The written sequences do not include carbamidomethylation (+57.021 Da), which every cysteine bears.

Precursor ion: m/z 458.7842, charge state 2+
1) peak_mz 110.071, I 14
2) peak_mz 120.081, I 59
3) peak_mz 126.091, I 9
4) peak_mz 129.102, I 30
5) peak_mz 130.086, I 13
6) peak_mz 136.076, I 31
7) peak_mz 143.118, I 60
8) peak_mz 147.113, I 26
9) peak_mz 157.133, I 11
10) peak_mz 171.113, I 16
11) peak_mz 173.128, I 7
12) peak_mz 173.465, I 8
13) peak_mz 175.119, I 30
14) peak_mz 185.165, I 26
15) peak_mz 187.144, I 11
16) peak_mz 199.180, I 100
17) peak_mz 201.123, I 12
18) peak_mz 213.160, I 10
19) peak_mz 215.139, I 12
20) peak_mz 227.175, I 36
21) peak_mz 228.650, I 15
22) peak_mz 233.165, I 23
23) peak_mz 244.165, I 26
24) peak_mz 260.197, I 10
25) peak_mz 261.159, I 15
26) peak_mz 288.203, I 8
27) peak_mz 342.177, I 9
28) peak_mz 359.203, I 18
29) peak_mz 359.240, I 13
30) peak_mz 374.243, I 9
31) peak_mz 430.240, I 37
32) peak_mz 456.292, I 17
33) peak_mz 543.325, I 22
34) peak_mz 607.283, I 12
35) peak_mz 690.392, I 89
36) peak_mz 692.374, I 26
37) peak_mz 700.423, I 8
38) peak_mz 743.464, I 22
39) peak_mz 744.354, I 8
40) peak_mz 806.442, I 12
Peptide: LIFLAPSR
Confidence: 98%
Alternatives: none found
Calculated mass: 915.5542 Da
Precursor mass error: -0.4 ppm
Cleavages seen: 5 of 7
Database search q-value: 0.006
Neutral mass: 915.554 Da
Residues whose order the peaks leave open: P6-S7
Marked peaks:
120.081 immonium F
175.119 y1
199.180 a2
227.175 b2
233.165 IF-CO internal
261.159 IF internal
342.177 y3-NH3
359.203 y3
374.243 b3
430.240 y4
543.325 y5
690.392 y6

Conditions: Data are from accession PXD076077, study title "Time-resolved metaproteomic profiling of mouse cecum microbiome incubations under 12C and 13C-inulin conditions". Proteins were subjected to digestion with trypsin. Instrument: Orbitrap Fusion; fragmentation: HCD.